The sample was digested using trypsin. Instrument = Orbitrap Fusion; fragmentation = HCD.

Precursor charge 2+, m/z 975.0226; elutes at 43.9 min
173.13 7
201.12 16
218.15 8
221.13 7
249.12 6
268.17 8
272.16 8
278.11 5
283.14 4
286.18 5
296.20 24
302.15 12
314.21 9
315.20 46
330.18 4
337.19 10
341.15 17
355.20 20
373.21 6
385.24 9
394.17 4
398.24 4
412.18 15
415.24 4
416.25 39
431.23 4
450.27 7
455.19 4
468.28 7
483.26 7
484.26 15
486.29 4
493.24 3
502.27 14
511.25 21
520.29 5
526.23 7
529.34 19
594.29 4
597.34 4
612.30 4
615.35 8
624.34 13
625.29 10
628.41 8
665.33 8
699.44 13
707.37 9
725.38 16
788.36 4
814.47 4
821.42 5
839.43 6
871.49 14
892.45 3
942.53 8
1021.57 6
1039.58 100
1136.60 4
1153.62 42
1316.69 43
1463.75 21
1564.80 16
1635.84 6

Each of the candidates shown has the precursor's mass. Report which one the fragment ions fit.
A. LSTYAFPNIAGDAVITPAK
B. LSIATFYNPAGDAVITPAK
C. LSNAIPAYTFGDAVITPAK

B, LSIATFYNPAGDAVITPAK. Count the b and y ions that match: 10 for A, 20 for B and 9 for C.

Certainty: confident
Assignments: 218.15 (y2), 315.20 (y3), 416.25 (y4), 529.34 (y5), 628.41 (y6), 699.44 (y7), 814.47 (y8), 871.49 (y9), 942.53 (y10), 1039.58 (y11), 520.29 (y11++), 1153.62 (y12), 1316.69 (y13), 1463.75 (y14), 1564.80 (y15), 1635.84 (y16), 201.12 (b2), 314.21 (b3), 385.24 (b4), 486.29 (b5), 398.24 (y4-H2O), 1021.57 (y11-H2O), 1136.60 (y12-NH3), 296.20 (b3-H2O), 468.28 (b5-H2O), 615.35 (b6-H2O), 892.45 (b8-H2O), 173.13 (a2), 221.13 (internal TF-CO), 249.12 (internal TF), 268.17 (internal IAT-H2O), 272.16 (internal SIA), 278.11 (internal YN), 286.18 (internal IAT), 341.15 (internal PAGD), 373.21 (internal SIAT), 394.17 (internal TFY-H2O), 412.18 (internal TFY), 511.25 (internal PAGDAV), 526.23 (internal TFYN)